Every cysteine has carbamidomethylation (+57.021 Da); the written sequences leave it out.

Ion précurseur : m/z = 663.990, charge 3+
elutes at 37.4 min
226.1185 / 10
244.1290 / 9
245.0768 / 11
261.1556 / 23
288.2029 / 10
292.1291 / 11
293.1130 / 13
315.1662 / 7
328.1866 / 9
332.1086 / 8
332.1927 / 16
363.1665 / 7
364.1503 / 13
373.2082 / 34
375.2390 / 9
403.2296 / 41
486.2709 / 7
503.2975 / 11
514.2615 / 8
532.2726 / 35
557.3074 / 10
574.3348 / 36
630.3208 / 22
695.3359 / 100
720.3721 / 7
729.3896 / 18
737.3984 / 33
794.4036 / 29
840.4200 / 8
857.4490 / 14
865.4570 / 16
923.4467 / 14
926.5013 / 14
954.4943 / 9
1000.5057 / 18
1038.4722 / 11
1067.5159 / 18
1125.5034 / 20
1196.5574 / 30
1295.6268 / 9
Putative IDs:
1. KFVQAYQSDEVYEAANK (0.99)
Modifications: none
Chemical formula: C89H132N22O30
Matched intensity: 77%
Bond coverage: 13 of 16
Measured neutral mass: 1988.948 Da
Residues the ladder does not order: K1-V3, N16-K17
Peak identities:
y6	695.3359
y4	403.2296
b5	574.3348
y5	532.2726
b6	737.3984
b10	1196.5574
y7	794.4036
y2	261.1556
y10	1125.5034
b9	1067.5159
b7	865.4570
y3	332.1927
y8	923.4467
internal-YE	293.1130
internal-YEA	364.1503
internal-DE	245.0768
y9	1038.4722
b4	503.2975
internal-YQ	292.1291
b5-NH3	557.3074
y2-NH3	244.1290
b3	375.2390
b11	1295.6268
internal-SDE	332.1086
y5-H2O	514.2615
b4-NH3	486.2709
internal-QAY	363.1665
b6-NH3	720.3721
y3-NH3	315.1662

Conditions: Taxon: Escherichia coli. Anti-FLAG pulldown with TEV elution; sulfo-SDA crosslinking (50-1000 µM) with UV stimulation at 365 nm; LysC/trypsin digestion; Superdex peptide SEC fractionation; nanoLC on 50 cm EASY-Spray C18; Orbitrap Fusion Lumos DDA with HCD; xiSEARCH. Proteolytic enzyme: trypsin. MS/MS acquired on Orbitrap Fusion Lumos.